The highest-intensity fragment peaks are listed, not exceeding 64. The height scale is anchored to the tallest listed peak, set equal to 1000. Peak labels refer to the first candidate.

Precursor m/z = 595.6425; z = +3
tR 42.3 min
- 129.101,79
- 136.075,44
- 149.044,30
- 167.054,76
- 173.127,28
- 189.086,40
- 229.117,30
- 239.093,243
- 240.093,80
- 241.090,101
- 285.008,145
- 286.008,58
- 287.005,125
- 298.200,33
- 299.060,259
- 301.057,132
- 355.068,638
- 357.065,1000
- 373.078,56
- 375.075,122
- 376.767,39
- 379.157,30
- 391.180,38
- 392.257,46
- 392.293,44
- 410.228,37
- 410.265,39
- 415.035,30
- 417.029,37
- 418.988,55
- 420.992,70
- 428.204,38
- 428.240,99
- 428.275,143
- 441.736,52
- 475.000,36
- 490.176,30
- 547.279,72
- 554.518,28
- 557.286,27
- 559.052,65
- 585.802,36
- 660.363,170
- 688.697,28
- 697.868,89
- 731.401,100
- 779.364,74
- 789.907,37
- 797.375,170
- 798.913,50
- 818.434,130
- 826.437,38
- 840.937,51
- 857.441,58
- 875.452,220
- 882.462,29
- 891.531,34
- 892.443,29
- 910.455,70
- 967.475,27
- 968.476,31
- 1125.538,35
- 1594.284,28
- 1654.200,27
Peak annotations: imm Y at 136.075, b2 at 189.086, y4 at 391.180, b5 at 547.279, y6 at 660.363, b13 2+ at 697.868, y7 at 731.401, b7-H2O at 779.364, b15 2+ at 789.907, b7 at 797.375, y15 2+ at 798.913, y8 at 818.434, y9-H2O at 857.441, y9 at 875.452, a8 at 882.462, b8-H2O at 892.443, b8 at 910.455, b9 at 967.475, b9 M+1 at 968.476, b11 at 1125.538
Suggested sequence: TSTRTYSLGSALRPSTS
Match probability: 0.99
Modifications: none; Molecular formula: C74H125N23O28; Precursor mass error: -0.4 ppm; Matched intensity: 25%; Cleavages seen: 9 of 16; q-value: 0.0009; Order taken from the database: T1-S2, T3-T5, Y6-S7, L12-R13, P14-S15, T16-S17

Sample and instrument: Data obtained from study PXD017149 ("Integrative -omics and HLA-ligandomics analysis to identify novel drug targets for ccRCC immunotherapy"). The sample was prepared from Homo sapiens. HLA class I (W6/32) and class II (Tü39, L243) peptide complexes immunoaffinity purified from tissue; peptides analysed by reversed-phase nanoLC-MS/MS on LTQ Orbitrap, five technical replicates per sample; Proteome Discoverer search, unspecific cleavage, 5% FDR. Sample details: material: tumor tissue; clinical group: clear cell renal cell carcinoma; extract: HLA class II peptides (Tü39 and L243 immunoprecipitation). No protease step here; the peptides were measured undigested. Instrument: LTQ Orbitrap (fragmentation by HCD).